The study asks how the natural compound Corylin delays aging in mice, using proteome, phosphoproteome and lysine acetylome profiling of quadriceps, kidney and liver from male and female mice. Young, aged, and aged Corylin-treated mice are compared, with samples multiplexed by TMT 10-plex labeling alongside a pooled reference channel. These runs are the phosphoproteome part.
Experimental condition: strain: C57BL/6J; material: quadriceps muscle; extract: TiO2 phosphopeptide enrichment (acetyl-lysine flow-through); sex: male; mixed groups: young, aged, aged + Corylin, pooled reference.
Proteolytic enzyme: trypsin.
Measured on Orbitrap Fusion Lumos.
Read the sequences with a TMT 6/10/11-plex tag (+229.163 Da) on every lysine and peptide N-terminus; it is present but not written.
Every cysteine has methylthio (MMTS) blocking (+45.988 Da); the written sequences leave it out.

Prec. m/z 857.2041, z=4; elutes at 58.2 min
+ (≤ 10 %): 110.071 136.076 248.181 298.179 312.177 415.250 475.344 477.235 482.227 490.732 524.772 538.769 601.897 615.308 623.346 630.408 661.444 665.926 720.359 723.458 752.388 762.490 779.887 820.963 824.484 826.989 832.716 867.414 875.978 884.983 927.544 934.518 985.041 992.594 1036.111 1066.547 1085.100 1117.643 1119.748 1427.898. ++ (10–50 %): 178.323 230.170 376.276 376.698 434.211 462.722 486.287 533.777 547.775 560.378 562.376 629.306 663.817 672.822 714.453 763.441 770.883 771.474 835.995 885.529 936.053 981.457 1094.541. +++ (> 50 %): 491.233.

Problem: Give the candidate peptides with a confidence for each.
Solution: NAAHEDGGIYSLTVENPAGT[Phospho]KTVSVK
Confidence: 0.99
Other possibilities: -

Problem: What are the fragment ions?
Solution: 376.276 y1+, 475.344 y2+, 562.376 y3+, 661.444 y4+, 762.490 y5+, 1119.748 y6+, 560.378 y6++, 763.441 y10++, 884.983 y12++, 934.518 y13++, 985.041 y14++, 1085.100 y16++, 415.250 b2+, 486.287 b3+, 623.346 b4+, 312.177 b4++, 752.388 b5+, 376.698 b5++, 867.414 b6+, 434.211 b6++, 462.722 b7++, 981.457 b8+, 491.233 b8++, 1094.541 b9+, 547.775 b9++, 629.306 b10++, 672.822 b11++, 779.887 b13++, 601.897 y7-H3PO4++, 630.408 y8-H3PO4++, 665.926 y9-H3PO4++, 1427.898 y10-H3PO4+, 714.453 y10-H3PO4++, 771.474 y11-H3PO4++, 835.995 y12-H3PO4++, 875.978 y12-H2O++, 885.529 y13-H3PO4++, 936.053 y14-H3PO4++, 992.594 y15-H3PO4++, 1036.111 y16-H3PO4++, 1117.643 y17-H3PO4++, 482.227 b8-H2O++, 538.769 b9-H2O++, 663.817 b11-H2O++, 720.359 b12-H2O++, 770.883 b13-H2O++, 1066.547 a9+, 832.716 parent-H3PO4++++, 110.071 imm(H), 136.076 imm(Y), 230.170 whole tag

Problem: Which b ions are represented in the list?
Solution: b2, b3, b4, b5, b6, b7, b8, b9, b10, b11 and b13.

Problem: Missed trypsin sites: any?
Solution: 1 altogether: after K21.

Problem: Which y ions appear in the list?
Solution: y1, y2, y3, y4, y5, y6, y10, y12, y13, y14 and y16.

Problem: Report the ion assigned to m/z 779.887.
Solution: The peak at m/z 779.887 is b13++: the first 13 residues (NAAHEDGGIYSLT), charge 2+.